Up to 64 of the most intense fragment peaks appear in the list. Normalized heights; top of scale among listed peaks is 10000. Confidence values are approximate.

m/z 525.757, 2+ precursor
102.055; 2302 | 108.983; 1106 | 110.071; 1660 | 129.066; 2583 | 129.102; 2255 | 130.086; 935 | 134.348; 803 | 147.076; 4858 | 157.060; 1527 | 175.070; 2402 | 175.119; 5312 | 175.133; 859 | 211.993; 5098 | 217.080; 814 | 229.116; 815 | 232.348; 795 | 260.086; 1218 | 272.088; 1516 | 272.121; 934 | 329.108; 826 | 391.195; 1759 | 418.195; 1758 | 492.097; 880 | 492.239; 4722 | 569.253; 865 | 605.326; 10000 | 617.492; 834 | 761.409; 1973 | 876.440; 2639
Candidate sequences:
* SSDGVITTDR, 99%
Molecular formula: C41H71N13O19 | Intensity explained: 63% | Bond coverage: 6 of 9 | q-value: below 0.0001 | Protein: Putative lipoprotein YerB (yerB, O34968) | Organism: Bacillus subtilis | Observed mass: 1049.499 Da
Ions assigned: a_2 (147.076), b_2-H2O (157.060), b_2 (175.070), y_1 (175.119), TD internal (217.080), SDG internal (260.086), b_3-H2O (272.088), DGV internal (272.121), b_4-H2O (329.108), y_3 (391.195), y_4 (492.239), y_5 (605.326), y_7 (761.409), y_8 (876.440)

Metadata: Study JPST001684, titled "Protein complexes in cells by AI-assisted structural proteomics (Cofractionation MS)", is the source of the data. Source species: Bacillus subtilis subsp. subtilis str. 168. Recorded for this sample: strain: 168. Protein digestion was performed with trypsin. MS used: Q Exactive.